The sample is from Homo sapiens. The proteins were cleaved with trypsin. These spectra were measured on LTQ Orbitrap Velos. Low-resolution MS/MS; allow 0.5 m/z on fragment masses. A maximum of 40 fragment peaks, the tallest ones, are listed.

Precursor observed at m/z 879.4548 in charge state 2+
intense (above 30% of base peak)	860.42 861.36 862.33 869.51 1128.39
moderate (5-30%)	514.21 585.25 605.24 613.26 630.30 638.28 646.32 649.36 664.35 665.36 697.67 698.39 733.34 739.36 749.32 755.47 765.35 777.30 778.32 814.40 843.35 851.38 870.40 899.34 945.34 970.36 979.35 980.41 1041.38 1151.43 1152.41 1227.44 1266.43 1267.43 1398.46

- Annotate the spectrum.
  1128.39 -> y10+, 970.36 -> y8+, 749.32 -> y14++, 899.34 -> y7+, 1041.38 -> y9+, 613.26 -> b6-NH3+, 630.30 -> b6+, 739.36 -> y6+, 1227.44 -> y11+, 1398.46 -> y13+, 605.24 -> y11-H2O++, 638.28 -> y5+, 514.21 -> b5-NH3+

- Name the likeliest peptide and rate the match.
  IFVGNVSAAC(+57.02)TSQELR(+6.02) (99%)

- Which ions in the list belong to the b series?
  b6.

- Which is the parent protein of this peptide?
  RNA-binding protein 14 (RBM14, Q96PK6), residues 81 to 96.